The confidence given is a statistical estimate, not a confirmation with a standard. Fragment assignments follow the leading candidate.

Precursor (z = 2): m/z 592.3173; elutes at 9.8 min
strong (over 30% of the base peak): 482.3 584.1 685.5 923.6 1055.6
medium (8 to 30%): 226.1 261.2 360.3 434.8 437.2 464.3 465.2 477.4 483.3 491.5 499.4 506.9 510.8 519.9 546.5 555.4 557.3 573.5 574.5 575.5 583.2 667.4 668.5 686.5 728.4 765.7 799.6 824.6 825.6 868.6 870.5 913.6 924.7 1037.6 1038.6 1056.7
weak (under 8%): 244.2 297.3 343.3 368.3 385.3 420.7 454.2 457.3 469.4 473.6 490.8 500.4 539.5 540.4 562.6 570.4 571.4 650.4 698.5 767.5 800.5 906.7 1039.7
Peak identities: [(261.2, "y2+ +NK"), (360.3, "y3+ +V"), (491.5, "y4+ +M"), (685.5, "y6+ +PP"), (799.6, "y7+ +N"), (870.5, "y8+ +A"), (1055.6, "y10+ +GQ"), (385.3, "b4+"), (499.4, "b5+ +N"), (824.6, "b8+ +PPM"), (923.6, "b9+ +V"), (1037.6, "b10+ +N"), (244.2, "y2-NH3+"), (570.4, "y5-H2O+"), (1038.6, "y10-NH3+"), (297.3, "b3-NH3+"), (368.3, "b4-NH3+"), (482.3, "b5-NH3+"), (906.7, "b9-NH3+"), (483.3, "b5-NH3+ M+1"), (500.4, "b5+ M+1"), (686.5, "y6+ M+1"), (800.5, "y7+ M+1"), (825.6, "b8+ M+1"), (924.7, "b9+ M+1"), (1039.7, "y10-NH3+ M+1"), (1056.7, "y10+ M+1")]
Proposed sequence: KGQANPPMVNK
Match probability: 0.99
Runners-up: none
Modified residues: none
Formula: C50H86N16O15S
Theoretical neutral mass: 1182.6179 Da
Observed mass: 1182.620 Da
Cleavage: one end was not made by the enzyme

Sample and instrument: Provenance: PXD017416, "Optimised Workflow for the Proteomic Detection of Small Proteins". The sample derives from Bacillus subtilis subsp. subtilis str. 168. Conditions of this sample: strain: 168 trp+; material: cells (intracellular proteins); extract: Arg-C digest; method: LTQ Orbitrap Elite, CID. Precursor fragmentation: CID. The fragment scans are low resolution (about ±0.5 m/z).